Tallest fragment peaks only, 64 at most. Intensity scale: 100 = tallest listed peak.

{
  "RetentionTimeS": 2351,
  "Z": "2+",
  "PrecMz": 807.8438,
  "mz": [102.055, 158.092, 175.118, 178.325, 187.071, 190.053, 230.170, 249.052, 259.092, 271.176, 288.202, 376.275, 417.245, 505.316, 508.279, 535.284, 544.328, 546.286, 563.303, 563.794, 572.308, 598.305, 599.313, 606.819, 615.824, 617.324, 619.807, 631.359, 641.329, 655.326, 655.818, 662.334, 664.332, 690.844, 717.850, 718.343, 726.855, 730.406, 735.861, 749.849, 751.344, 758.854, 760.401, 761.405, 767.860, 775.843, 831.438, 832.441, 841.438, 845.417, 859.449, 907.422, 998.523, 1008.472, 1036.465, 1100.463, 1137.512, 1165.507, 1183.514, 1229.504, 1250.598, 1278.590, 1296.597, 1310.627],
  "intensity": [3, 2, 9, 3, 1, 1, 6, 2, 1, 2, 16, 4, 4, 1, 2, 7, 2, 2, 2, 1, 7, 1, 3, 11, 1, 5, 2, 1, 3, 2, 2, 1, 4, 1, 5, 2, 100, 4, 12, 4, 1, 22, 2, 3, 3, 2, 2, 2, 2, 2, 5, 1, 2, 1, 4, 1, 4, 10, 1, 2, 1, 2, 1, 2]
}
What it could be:
1. (ac)-M(ox)DS(ph)QRELAEELR	near certain, 99%
Mods: acetylation on the N-terminus, oxidation on M1 and phosphorylation on S3
Theoretical neutral mass: 1613.6757 Da
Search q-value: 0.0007
Species: Mus musculus
Neutral mass: 1613.673 Da
Order not shown by the fragments: D2-S3
Marked peaks: prec-H3PO4^2 = 758.854 | y2 = 288.202 | y10-H3PO4^2 = 606.819 | y1 = 175.118 | y9^2 = 572.308 | y7 = 859.449 | y5 = 617.324 | y6 = 730.406 | y11-H3PO4^2 = 664.332 | y3 = 417.245 | y5-H2O = 599.313 | E immonium = 102.055 | b10-H3PO4 = 1229.504 | prec-CH4SO^2 = 775.843 | y1-NH3 = 158.092 | y4 = 546.286 | y8-NH3 = 998.523 | y2-NH3 = 271.176 | y8^2 = 508.279 | y7-H2O = 841.438 | y9-H2O^2 = 563.303 | y9-NH3^2 = 563.794 | b9-H3PO4 = 1100.463 | b1 = 190.053

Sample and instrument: Sample from Mus musculus. Sample details: strain: C57BL/6J; material: quadriceps muscle; extract: TiO2 phosphopeptide enrichment (acetyl-lysine flow-through); sex: female; mixed groups: young, aged, aged + Corylin, pooled reference. Digest: trypsin. Spectra from Orbitrap Fusion Lumos.